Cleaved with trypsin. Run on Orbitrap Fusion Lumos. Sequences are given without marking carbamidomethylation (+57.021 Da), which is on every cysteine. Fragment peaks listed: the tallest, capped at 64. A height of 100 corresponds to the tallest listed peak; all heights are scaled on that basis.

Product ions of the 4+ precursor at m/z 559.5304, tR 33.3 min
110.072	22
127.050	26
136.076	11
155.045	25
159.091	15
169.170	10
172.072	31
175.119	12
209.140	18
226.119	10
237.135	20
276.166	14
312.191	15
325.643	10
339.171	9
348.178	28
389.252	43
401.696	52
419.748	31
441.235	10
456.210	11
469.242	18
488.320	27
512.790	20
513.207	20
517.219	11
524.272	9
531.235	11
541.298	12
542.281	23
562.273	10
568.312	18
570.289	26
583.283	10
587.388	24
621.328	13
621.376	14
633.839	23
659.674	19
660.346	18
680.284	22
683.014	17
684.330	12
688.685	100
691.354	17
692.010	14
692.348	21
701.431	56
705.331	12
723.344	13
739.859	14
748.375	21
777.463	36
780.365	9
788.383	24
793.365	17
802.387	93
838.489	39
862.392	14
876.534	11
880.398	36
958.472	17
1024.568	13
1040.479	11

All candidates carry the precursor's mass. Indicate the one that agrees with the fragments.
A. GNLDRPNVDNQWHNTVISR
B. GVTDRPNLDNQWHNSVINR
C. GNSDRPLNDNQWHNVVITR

Option C: GNSDRPLNDNQWHNVVITR. In terms of matched b and y ions, the counts are 4 for A, 2 for B and 17 for C.

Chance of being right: 0.99
Ion assignments: [(110.072, "imm(H)"), (155.045, "b2-NH3+"), (159.091, "imm(W)"), (172.072, "b2+"), (175.119, "y1+"), (276.166, "y2+"), (389.252, "y3+"), (419.748, "y7++"), (488.320, "y4+"), (512.790, "y8++"), (513.207, "b5-NH3+"), (587.388, "y5+"), (621.328, "y15+++"), (633.839, "y10++"), (659.674, "y16+++"), (688.685, "y17+++"), (691.354, "y11++"), (701.431, "y6+"), (723.344, "b7-NH3+"), (739.859, "y12-NH3++"), (748.375, "y12++"), (838.489, "y7+"), (1024.568, "y8+")]